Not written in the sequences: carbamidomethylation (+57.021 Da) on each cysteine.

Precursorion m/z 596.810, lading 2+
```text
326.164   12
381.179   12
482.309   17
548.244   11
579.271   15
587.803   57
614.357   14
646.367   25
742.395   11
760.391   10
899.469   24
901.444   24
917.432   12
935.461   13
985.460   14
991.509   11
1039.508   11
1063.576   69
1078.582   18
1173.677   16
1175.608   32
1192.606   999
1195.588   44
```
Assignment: EFRDYPPLR
Match confidence: strong, 90%
Other contenders: none
Modified residues: none
Molecular formula: C55H81N15O15
Explained intensity: 81%
Cleavages seen: 4 of 8
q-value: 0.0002
From protein: Very-long-chain enoyl-CoA reductase (Tecr, Q9CY27)
Residues: 292-300
Precursor neutral mass: 1191.605 Da
Stretches of unproven order: F2-R3, P6-R9
Interpreted peaks: {"y4+": 482.309, "b4+": 548.244, "p-H2O++": 587.803, "y6-H2O+": 742.395, "y6+": 760.391, "y7-NH3+": 899.469, "y8+": 1063.576, "p+": 1192.606}

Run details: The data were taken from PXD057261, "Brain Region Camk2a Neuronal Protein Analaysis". The sample was obtained from Mus musculus. Digestion of the proteins employed trypsin. Instrument for these spectra: timsTOF Pro.